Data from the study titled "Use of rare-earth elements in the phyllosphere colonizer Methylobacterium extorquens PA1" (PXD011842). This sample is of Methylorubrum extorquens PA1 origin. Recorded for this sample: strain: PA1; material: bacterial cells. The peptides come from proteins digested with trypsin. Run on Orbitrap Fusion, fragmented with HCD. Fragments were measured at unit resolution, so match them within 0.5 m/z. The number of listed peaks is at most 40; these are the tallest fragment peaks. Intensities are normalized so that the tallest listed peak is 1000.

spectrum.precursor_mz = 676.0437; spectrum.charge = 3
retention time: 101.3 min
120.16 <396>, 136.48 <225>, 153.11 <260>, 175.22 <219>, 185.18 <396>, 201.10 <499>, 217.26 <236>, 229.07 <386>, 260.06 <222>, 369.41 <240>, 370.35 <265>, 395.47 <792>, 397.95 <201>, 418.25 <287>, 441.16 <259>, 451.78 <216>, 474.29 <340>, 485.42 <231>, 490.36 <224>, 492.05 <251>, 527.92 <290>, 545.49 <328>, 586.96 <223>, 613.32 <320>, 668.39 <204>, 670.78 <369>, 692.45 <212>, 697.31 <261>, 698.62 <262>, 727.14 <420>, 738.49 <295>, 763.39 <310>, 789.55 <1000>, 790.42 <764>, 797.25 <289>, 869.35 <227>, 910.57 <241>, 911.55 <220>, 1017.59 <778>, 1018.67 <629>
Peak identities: y1 at 175.22, y4 at 474.29, y5 at 545.49, y6 at 692.45, y7 at 789.55, y7++ at 395.47, y9 at 1017.59, b2 at 185.18, b4 at 369.41, b8 at 697.31, b10 at 910.57, y3-NH3 at 370.35, imm(F) at 120.16, y9 M+1 at 1018.67
Proposed peptide: LALAAGEAVNVPMPFASVLR (almost certain)
Chemical formula: C92H152N24O25S | Calculated monoisotopic mass: 2025.1081 Da | Precursor mass error: +0.6 ppm | Explained intensity: 44% | Backbone bonds with an ion: 10 of 19 | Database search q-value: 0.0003 | Precursor neutral mass: 2025.109 Da